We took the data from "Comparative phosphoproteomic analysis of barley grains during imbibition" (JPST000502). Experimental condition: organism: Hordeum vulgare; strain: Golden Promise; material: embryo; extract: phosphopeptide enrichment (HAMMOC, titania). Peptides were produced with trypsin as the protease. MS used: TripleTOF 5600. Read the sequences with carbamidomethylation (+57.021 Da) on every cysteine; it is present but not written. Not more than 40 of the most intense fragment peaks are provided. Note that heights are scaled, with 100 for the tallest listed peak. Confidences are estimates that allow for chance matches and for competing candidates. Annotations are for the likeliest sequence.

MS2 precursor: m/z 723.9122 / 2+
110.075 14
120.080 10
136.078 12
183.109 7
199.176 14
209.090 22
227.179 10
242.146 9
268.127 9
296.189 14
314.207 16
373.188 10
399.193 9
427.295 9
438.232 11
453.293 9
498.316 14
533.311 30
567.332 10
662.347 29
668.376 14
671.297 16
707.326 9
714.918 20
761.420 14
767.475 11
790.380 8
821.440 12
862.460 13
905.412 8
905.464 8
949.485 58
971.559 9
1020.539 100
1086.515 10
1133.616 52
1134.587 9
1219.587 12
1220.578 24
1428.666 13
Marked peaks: 533.311 (y_5), 662.347 (y_6), 761.420 (y_7), 862.460 (y_8), 949.485 (y_9), 1020.539 (y_10), 1133.616 (y_11), 314.207 (b_3), 427.295 (b_4), 971.559 (b_10), 767.475 (b_8-H2O), 714.918 (p-H2O++)
Peptide candidates: {"VTILASTVEGSTIR": 0.50, "VTLLASTVEGSTIR": 0.50}
Measured neutral mass: 1445.810 Da